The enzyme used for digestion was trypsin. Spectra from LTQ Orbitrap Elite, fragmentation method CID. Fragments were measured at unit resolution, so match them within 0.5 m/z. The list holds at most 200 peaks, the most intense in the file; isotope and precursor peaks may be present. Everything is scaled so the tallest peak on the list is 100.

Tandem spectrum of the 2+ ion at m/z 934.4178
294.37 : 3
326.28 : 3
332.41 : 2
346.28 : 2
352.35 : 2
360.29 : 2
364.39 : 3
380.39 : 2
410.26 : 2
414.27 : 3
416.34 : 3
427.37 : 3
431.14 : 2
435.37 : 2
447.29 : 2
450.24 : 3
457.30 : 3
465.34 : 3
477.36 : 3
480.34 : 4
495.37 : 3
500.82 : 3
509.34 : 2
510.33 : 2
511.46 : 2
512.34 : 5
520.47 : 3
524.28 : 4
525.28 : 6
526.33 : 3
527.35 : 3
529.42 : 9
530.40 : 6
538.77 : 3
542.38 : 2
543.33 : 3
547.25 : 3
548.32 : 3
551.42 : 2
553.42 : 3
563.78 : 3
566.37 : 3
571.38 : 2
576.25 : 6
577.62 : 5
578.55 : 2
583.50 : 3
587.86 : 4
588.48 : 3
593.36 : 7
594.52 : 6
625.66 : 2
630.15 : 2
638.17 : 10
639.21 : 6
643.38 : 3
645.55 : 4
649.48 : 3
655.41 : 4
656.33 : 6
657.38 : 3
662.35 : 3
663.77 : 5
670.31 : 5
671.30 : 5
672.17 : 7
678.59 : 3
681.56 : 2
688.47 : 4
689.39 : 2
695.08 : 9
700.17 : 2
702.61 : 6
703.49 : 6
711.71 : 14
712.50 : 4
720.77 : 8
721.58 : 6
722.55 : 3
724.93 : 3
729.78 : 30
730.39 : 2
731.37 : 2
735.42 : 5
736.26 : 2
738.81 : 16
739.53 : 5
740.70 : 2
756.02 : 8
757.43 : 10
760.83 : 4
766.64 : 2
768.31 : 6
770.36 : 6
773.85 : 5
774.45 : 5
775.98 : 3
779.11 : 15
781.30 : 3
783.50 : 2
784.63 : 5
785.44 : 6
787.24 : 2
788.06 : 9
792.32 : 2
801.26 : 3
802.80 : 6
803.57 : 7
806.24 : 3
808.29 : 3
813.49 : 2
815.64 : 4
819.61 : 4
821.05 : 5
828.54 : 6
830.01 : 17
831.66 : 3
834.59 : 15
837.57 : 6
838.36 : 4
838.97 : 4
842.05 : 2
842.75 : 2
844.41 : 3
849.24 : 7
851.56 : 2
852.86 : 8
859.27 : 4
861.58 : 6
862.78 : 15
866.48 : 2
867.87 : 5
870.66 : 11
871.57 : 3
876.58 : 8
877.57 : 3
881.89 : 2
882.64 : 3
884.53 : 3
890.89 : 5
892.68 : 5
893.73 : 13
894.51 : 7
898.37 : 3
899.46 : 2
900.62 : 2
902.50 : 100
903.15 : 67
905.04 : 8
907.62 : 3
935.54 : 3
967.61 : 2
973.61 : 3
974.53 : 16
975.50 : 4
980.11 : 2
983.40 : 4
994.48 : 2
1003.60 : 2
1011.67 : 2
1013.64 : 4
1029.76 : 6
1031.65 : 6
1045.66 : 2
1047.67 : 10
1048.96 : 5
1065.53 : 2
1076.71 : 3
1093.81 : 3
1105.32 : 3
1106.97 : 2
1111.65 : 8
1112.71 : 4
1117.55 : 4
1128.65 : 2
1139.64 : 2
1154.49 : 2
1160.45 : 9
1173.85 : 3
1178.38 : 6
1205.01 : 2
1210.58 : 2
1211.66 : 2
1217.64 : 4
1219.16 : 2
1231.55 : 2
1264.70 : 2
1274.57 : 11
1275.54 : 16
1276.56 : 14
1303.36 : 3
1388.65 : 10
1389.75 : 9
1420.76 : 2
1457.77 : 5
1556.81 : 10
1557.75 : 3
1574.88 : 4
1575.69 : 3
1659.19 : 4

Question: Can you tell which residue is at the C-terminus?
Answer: K = lysine.

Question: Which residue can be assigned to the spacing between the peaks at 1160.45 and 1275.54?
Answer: That is a gap of 115.09, so it matches aspartate (D) (residue mass 115.03).

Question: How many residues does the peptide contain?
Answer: Peptide length = 15 residues.

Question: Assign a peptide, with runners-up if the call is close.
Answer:
1) SIMDFYHHEDLSVM[Oxidation]K (99%)

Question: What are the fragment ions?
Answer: y4 = 480.34, y5 = 593.36, y8 = 974.53, y9 = 1111.65, y10 = 1274.57, y11^2 = 711.71, y13^2 = 834.59, b4 = 447.29, b6 = 757.43, b9 = 1160.45, b10 = 1275.54, b11 = 1388.65, b11^2 = 695.08, b12^2 = 738.81, b13^2 = 788.06, b13-H2O = 1556.81, b13-H2O^2 = 779.11, y10^2 or b10^2 = 638.17, y8 M+1 = 975.50, y9 M+1 = 1112.71, b10 M+1 = 1276.56, b11 M+1 = 1389.75, b13-H2O M+1 = 1557.75

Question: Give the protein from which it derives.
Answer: Period circadian protein (per, P07663), residues 423 to 437.

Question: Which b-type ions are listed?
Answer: b4, b6, b9, b10, b11, b12 and b13.

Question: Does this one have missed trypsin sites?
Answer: It has none.

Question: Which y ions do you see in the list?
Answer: y4, y5, y8, y9, y10, y11 and y13.